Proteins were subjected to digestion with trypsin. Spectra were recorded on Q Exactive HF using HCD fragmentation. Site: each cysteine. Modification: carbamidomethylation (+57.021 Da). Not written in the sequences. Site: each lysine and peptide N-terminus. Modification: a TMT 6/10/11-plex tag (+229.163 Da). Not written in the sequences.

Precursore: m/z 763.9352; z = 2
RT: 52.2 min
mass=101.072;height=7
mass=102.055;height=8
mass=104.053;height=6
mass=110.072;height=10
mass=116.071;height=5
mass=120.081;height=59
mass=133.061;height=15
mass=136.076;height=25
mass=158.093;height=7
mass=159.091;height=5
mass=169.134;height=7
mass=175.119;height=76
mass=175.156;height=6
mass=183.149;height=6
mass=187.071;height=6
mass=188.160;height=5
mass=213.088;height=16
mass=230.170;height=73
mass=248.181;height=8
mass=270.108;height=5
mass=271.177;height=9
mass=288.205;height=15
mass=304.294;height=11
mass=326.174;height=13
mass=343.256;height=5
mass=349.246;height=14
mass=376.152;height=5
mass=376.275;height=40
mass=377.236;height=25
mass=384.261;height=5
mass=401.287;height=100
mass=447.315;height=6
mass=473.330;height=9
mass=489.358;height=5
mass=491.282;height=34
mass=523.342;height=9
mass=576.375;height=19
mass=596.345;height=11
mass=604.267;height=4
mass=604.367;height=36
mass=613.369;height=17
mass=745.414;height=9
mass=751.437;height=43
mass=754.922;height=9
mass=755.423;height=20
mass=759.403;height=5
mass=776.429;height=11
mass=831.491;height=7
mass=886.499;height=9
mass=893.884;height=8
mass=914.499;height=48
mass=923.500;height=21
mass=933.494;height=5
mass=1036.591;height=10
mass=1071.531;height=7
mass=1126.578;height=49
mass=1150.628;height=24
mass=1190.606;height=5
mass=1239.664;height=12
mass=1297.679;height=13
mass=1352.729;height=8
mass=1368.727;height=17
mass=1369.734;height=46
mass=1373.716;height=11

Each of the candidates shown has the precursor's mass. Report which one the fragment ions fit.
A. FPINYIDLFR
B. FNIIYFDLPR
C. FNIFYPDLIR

C, that is, FNIFYPDLIR. Compare the matched b and y ions: 4 for A, 8 for B and 15 for C.

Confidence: 99%
Assigned peaks:
120.081: immonium F
136.076: immonium Y
158.093: y1-NH3
175.119: y1
213.088: internal-PD
230.170: cleaved tag
271.177: y2-NH3
288.205: y2
326.174: internal-PDL
349.246: a1
376.152: internal-YPD
377.236: b1
384.261: y3-NH3
401.287: y3
491.282: b2
576.375: a3
596.345: y5-NH3
604.367: b3
613.369: y5
751.437: b4
754.922: parent-H2O²⁺
755.423: parent-NH3²⁺
759.403: y6-NH3
776.429: y6
886.499: a5
914.499: b5
923.500: y7
1036.591: y8
1126.578: b7
1150.628: y9
1239.664: b8